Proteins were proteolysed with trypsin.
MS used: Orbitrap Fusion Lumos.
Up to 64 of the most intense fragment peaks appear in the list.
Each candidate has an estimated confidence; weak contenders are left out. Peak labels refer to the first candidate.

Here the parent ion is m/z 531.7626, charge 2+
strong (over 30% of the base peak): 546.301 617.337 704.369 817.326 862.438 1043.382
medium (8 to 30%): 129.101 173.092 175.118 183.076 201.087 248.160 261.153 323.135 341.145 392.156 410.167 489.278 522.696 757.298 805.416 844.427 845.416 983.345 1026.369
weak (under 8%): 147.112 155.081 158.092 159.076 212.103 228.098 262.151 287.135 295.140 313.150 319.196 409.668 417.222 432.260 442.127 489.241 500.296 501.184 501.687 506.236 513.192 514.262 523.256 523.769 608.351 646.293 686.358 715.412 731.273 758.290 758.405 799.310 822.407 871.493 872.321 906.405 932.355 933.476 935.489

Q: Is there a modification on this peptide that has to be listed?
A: Negative.

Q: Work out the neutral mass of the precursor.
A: The expression (m/z − 1.00728) × 2 evaluates to 1061.511 Da.

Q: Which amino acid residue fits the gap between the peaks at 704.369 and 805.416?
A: Gap of 101.047 observed, consistent with residue mass 101.048 for threonine (T).

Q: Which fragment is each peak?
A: 158.092 y1-17; 159.076 int GT; 173.092 a2; 175.118 y1; 183.076 b2-18; 201.087 b2; 262.151 y2; 341.145 b4-18; 432.260 y4; 489.278 y5; 546.301 y6; 617.337 y7; 686.358 y8-18; 704.369 y8; 805.416 y9; 844.427 y10-18; 845.416 y10-17; 862.438 y10; 933.476 y11

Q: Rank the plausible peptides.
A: EAGTSAGGGISR (99%)

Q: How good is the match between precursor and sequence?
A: With a calculated m/z of 531.7624, the error comes to +0.5 ppm.